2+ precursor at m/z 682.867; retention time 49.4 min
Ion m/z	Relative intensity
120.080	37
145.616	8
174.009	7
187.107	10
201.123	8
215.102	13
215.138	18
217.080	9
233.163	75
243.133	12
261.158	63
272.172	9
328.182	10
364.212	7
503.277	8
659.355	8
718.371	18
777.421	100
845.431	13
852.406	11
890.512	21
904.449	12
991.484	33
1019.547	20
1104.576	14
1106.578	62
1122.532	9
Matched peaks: y4 503.28, y6 +TN 718.37, y7 +W 904.45, y9 +IS 1104.58, b2 +LF 261.16, b8 991.48, b7-NH3 845.43, a2 233.16, internal IS 201.12, imm. F 120.08
Interpretation: LFISWTNENIK
Estimated confidence: 0.90
Alternative assignments: n/a
Mods: none
Elemental formula: C64H97N15O18
Monoisotopic mass: 1363.7136 Da
Share of listed intensity explained: 46%
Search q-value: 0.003
Protein match: Integrator complex subunit 11 (ints-11, Q9U3K2)
Protein's organism: Caenorhabditis elegans
Residues whose order the peaks leave open: L1-F2, I3-S4, T6-N7, N9-K11

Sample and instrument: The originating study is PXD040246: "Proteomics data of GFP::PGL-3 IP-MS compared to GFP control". Sample from Caenorhabditis elegans. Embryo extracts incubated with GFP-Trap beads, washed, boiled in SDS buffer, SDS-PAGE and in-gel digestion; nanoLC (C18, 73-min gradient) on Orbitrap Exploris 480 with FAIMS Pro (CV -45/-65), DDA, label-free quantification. Recorded for this sample: material: embryos; treatment: heat stress (26 °C); extract: GFP-Trap immunoprecipitation. Digestion: trypsin. Acquisition details: instrument Orbitrap Exploris 480, fragmentation HCD.